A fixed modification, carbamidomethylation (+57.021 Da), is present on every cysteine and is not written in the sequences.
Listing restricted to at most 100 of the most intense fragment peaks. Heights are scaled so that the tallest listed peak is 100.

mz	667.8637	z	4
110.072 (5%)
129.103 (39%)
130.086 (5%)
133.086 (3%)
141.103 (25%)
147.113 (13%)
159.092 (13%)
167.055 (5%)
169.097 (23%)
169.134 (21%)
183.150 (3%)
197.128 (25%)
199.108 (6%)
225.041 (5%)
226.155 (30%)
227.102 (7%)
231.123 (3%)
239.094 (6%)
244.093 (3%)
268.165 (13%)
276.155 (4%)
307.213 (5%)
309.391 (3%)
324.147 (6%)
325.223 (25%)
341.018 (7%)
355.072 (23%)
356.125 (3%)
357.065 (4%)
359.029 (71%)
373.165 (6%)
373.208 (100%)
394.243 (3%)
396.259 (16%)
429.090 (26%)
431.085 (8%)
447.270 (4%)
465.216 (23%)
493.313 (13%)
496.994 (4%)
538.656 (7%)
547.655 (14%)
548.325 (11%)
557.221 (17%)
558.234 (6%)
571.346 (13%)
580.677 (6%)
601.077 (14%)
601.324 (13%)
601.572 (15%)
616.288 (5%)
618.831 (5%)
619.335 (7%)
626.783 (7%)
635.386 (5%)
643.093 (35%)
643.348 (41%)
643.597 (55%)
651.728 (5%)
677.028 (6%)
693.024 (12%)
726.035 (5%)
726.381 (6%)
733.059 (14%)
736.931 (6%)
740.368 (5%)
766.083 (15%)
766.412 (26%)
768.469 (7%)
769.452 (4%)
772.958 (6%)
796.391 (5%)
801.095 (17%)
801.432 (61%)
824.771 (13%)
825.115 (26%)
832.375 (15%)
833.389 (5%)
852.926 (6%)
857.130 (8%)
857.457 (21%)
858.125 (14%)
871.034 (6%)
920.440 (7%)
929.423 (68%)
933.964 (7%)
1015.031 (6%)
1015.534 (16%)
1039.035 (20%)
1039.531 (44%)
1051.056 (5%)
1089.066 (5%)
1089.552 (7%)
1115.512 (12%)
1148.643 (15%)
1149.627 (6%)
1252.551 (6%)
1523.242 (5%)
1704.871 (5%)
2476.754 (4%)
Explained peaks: {"y1": 147.113, "y2": 276.155, "y3": 373.208, "y5": 616.288, "y7": 832.375, "y8": 929.423, "y8++": 465.216, "y9": 1115.512, "y10": 1252.551, "y10++": 626.783, "y12++": 740.368, "y15++": 933.964, "y17++": 1039.035, "y17+++": 693.024, "y18+++": 726.035, "y20+++": 801.095, "y20++++": 601.077, "y21+++": 824.771, "y21++++": 618.831, "y22+++": 857.130, "y22++++": 643.093, "b2": 197.128, "b3": 268.165, "b5": 493.313, "b15+++": 580.677, "b20+++": 766.083, "y1-H2O": 129.103, "y1-NH3": 130.086, "b14-H2O++": 768.469, "a2": 169.134, "int(PKV)": 325.223, "int(PAPK)": 394.243, "int(APKV)": 396.259, "int(PSEQD)": 557.221, "Imm-H": 110.072, "Imm-W": 159.092, "y20++++ isotope": 601.324, "y20++++ 2nd isotope": 601.572, "y22++++ isotope": 643.348, "y22++++ 2nd isotope": 643.597, "b20+++ isotope": 766.412, "y17++ isotope": 1039.531}
Best hit: VPAPKVPIKMQVKHWPSEQDPEK
Estimated confidence: 0.99
Formula: C122H194N32O33S; Precursor error: +1.9 ppm; Matched intensity: 57%; Bonds covered: 15 of 22; Protein match: Proline-rich acidic protein 1 (PRAP1, Q96NZ9); Species: Homo sapiens; Precursor neutral mass: 2667.426 Da; Order not shown by the fragments: P4-K5, P7-I8, K9-Q11, V12-K13, S17-E18, Q19-D20

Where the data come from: This sample is of Homo sapiens origin. The peptide ions were fragmented by HCD.